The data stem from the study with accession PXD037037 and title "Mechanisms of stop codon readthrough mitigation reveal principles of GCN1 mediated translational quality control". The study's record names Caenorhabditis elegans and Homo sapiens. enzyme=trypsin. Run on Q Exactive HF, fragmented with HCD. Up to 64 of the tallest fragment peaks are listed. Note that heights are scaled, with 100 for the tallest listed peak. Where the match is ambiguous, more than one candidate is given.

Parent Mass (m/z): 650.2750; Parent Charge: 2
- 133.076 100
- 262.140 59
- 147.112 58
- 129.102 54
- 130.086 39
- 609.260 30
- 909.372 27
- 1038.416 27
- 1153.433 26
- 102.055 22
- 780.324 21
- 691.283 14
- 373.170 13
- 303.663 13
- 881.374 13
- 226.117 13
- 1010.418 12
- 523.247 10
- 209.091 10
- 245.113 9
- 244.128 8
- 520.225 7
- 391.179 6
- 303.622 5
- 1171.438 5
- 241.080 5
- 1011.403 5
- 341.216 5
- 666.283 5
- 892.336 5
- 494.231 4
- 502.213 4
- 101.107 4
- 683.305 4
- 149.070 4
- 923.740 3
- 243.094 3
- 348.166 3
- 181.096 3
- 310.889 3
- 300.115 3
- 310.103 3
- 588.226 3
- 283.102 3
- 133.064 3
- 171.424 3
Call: [Gln->pyro-Glu]-QPREDGNEEDK, probability 0.99
Mods: cyclisation to pyroglutamate on the N-terminus; Calculated mass: 1298.5375 Da; Mass error: -1.6 ppm; Intensity explained: 71%; Bond coverage: 8 of 10; Measured neutral mass: 1298.535 Da; Order not fixed by the main ion series: Q1-P2, R3-E4
Fragment assignments: immonium K 101.107, immonium E 102.055, y1-H2O 129.102, y1-NH3 130.086, y1 147.112, a2 181.096, b2 209.091, y2-H2O 244.128, y2-NH3 245.113, y2 262.140, b3-NH3 348.166, y3-H2O 373.170, y3 391.179, b4 494.231, y4-H2O 502.213, y4 520.225, b5 609.260, b6 666.283, y6 691.283, b7 780.324, a8 881.374, b8-NH3 892.336, b8 909.372, a9 1010.418, b9 1038.416, b10 1153.433